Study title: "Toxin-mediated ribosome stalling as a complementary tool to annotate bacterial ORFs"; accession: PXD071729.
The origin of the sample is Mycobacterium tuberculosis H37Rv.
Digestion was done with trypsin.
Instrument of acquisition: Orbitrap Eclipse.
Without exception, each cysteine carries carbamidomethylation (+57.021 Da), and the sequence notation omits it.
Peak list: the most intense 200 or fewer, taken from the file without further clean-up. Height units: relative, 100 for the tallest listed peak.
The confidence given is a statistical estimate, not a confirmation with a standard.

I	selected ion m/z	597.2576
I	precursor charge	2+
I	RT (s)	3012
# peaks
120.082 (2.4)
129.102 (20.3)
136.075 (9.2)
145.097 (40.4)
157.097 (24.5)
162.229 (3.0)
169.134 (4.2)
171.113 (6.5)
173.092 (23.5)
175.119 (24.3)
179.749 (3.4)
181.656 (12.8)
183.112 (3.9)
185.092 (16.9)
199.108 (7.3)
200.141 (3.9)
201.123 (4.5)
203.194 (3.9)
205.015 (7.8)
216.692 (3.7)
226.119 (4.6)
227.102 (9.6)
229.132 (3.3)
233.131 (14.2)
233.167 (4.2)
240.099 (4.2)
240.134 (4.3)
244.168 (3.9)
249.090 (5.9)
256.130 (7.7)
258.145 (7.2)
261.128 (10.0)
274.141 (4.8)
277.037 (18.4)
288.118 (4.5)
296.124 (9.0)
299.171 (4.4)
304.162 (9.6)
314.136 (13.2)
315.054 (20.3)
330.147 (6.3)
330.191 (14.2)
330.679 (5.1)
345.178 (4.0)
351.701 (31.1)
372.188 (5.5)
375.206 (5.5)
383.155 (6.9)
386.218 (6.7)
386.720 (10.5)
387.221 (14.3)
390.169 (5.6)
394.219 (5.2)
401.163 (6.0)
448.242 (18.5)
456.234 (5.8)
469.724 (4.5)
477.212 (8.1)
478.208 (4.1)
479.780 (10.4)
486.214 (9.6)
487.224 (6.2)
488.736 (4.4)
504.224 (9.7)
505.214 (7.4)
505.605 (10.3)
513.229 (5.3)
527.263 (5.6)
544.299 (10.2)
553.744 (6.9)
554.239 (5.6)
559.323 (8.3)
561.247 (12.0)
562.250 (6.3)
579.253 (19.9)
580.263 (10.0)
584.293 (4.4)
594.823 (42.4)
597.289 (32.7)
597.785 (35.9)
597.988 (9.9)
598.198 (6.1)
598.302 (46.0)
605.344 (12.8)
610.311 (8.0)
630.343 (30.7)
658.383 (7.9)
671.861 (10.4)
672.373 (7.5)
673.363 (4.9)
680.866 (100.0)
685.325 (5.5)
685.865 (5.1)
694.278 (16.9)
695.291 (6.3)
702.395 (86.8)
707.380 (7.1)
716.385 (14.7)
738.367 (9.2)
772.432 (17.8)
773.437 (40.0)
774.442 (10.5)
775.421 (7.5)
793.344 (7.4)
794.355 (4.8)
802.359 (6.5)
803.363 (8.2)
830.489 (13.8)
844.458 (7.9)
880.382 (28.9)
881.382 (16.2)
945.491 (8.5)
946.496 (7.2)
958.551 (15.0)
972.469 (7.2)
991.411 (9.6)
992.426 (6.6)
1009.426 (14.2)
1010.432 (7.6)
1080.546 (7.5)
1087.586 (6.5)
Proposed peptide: SPESVDGW(diox)ER
Estimated probability: 90%
PTMs: dioxidation on W8
Monoisotopic mass: 1192.4996 Da
Precursor mass error: +0.8 ppm
Cleavages seen: 8 of 9
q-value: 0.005
Stretches of unproven order: G7-W8
Marked peaks:
ion	m/z
a_2	157.097
y_1	175.119
b_2	185.092
b_3-H2O	296.124
y_2	304.162
b_3	314.136
b_4-H2O	383.155
b_4	401.163
y_3-H2O	504.224
y_8 2+	505.214
y_9 2+	553.744
y_4-H2O	561.247
y_4-H2O M+1	562.250
y_4	579.253
y_5	694.278
y_6	793.344
y_7	880.382
y_7 M+1	881.382
y_8-H2O	991.411
y_8	1009.426
y_8 M+1	1010.432